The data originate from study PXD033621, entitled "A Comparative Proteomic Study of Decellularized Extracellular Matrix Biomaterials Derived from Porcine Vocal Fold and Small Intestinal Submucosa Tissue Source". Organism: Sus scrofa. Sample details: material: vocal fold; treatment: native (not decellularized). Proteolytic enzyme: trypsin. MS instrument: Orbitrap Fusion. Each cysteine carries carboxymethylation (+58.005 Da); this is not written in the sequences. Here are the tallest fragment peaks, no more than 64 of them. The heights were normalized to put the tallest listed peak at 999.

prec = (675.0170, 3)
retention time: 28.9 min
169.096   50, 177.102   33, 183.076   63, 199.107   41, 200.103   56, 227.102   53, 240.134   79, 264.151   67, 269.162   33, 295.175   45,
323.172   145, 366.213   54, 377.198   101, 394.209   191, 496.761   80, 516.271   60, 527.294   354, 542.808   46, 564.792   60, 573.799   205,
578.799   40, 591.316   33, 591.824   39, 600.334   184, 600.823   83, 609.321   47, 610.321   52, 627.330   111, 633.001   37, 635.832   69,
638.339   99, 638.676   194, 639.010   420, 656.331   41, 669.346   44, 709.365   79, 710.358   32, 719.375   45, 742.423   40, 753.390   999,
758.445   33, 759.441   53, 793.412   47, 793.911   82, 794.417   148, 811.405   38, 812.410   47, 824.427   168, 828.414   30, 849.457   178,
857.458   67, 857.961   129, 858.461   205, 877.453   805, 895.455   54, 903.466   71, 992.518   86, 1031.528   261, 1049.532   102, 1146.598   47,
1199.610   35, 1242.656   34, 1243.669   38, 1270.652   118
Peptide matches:
  SAPRPEAPAPGPAAPEPPSAR (0.99)
Modifications: none; Monoisotopic mass: 2022.0283 Da; Precursor mass error: +0.4 ppm; Explained intensity: 64%; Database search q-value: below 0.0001; Observed mass: 2022.029 Da; Order not shown by the fragments: S1-A7, P17-R21
Fragment matches: 169.10: int. AP; 199.11: int. PE-CO; 227.10: int. PE; 240.13: int. APA; 264.15: y5++; 323.17: int. PAPG; 377.20: y7++; 394.21: int. PGPAA; 496.76: y10++; 516.27: b11++; 527.29: y5; 564.79: b12++; 573.80: y12++; 609.32: y13++; 635.83: b14++; 656.33: y6; 669.35: parent-NH3+++; 709.37: b7; 753.39: y7; 824.43: y8; 849.46: a9; 877.45: b9; 895.46: y9; 992.52: y10; 1031.53: b11; 1049.53: y11; 1146.60: y12; 1199.61: b13; 1242.66: a14; 1243.67: a14 iso1; 1270.65: b14